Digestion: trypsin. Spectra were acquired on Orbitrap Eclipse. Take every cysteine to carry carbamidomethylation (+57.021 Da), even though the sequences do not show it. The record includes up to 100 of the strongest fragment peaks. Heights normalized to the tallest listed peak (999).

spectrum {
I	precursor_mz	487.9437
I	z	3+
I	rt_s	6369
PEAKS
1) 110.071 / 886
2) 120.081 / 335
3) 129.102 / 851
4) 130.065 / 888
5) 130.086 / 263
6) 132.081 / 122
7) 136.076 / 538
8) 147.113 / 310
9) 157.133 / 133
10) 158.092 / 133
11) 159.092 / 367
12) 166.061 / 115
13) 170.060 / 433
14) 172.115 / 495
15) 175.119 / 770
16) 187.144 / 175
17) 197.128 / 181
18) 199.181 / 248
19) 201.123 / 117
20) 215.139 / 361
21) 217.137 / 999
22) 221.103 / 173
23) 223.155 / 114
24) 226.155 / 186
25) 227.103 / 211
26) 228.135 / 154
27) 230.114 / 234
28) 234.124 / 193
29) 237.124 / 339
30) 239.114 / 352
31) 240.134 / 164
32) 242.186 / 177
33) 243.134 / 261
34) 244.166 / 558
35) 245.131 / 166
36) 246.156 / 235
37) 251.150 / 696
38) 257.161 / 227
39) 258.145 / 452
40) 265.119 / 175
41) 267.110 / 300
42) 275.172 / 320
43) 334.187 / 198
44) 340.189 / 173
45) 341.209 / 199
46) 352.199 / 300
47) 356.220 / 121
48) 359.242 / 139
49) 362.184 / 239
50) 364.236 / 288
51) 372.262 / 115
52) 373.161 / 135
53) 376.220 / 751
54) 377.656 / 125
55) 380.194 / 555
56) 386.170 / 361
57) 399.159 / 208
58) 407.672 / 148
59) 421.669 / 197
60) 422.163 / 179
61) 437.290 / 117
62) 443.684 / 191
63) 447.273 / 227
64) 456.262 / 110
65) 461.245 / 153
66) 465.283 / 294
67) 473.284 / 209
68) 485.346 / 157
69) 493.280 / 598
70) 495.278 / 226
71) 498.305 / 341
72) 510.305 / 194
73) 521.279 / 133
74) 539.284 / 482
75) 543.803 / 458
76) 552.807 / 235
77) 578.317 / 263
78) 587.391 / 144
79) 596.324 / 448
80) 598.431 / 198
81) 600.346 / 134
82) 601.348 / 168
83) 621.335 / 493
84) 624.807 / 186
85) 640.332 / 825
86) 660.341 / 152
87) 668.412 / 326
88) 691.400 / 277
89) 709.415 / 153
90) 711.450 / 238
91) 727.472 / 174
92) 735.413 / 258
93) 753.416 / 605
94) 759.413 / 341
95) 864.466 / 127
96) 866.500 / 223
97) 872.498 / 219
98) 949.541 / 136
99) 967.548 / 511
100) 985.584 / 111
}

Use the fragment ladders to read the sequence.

The precursor ion (m/z 487.9437, charge 3+) has a neutral mass of 1460.809 Da.

The y ladder begins at 19.018 (water plus a proton) and is read from the C-terminus:
y1 147.113: +128.095 = K
y2 275.172: +128.059 = Q
y3 376.220: +101.048 = T
y4 539.284: +163.064 = Y
y5 640.332: +101.048 = T
y6 753.416: +113.084 = L/I
y7 866.500: +113.084 = L/I
y8 967.548: +101.048 = T
The whole peptide (MH+) lies 494.27 above the last y ion, matching an open gap

b ions, from the N-terminus, starting at a proton (1.007):
b2 245.131: +244.124 = tentatively F + P, or L/I + M, order unknown
b4 495.278: +250.147 = tentatively H + L/I, order unknown
b5 596.324: +101.046 = T

Combined: [gap 244.124][gap 250.147]TLLTYTQK. These steps give only the mass of each gap. Leu and Ile weigh the same, so both are written L.

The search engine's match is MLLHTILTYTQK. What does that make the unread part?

Gap 244.124 -> ML (244.125)
Gap 250.147 -> LH (250.143)
Its calculated mass is 1460.806 Da, and the precursor gives 1460.809.

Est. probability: 99%
Matched peaks:
- y1, 147.113
- y2, 275.172
- y3, 376.220
- y4, 539.284
- y5, 640.332
- y6, 753.416
- y7, 866.500
- y8, 967.548
- y9^2+, 552.807
- b2, 245.131
- b4, 495.278
- b5, 596.324
- b9^2+, 543.803
- y1-H2O, 129.102
- y1-NH3, 130.086
- y2-H2O, 257.161
- y2-NH3, 258.145
- y8-H2O, 949.541
- y10-H2O^2+, 600.346
- b5-H2O, 578.317
- b6-H2O, 691.400
- a2, 217.137
- internal LHT-H2O, 334.187
- internal LHT, 352.199
- internal LLH, 364.236
- internal LLHT, 465.283
- immonium H, 110.071
- immonium Y, 136.076